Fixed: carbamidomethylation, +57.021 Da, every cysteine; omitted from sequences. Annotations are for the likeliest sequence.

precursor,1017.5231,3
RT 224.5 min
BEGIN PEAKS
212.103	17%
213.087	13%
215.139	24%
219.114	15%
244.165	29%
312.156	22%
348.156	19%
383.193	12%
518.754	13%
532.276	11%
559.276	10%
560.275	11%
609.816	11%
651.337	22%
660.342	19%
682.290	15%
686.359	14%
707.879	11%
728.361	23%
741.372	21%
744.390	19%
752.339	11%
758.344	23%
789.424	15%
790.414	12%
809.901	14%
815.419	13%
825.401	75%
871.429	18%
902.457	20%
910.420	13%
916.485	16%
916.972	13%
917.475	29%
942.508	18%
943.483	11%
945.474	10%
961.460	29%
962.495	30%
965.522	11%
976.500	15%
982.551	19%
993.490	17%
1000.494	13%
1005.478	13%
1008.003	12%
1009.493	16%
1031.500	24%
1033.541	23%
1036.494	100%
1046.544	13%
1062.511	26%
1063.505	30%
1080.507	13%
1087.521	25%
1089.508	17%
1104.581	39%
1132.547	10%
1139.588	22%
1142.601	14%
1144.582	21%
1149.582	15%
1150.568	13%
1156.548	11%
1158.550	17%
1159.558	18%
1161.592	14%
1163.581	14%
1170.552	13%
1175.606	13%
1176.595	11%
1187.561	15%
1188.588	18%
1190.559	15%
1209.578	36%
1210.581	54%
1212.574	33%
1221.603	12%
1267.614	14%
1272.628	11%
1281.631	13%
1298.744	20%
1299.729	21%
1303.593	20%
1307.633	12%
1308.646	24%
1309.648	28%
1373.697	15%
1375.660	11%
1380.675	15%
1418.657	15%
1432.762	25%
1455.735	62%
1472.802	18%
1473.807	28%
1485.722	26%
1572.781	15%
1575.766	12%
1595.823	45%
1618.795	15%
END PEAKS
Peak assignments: -
Sequences that fit: none found

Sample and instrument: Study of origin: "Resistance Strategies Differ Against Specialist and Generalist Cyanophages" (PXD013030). Sample conditions: organism: Synechococcus; treatment: cyanophage infection. Protein cleavage by trypsin. Instrument: Q Exactive (fragmentation by HCD).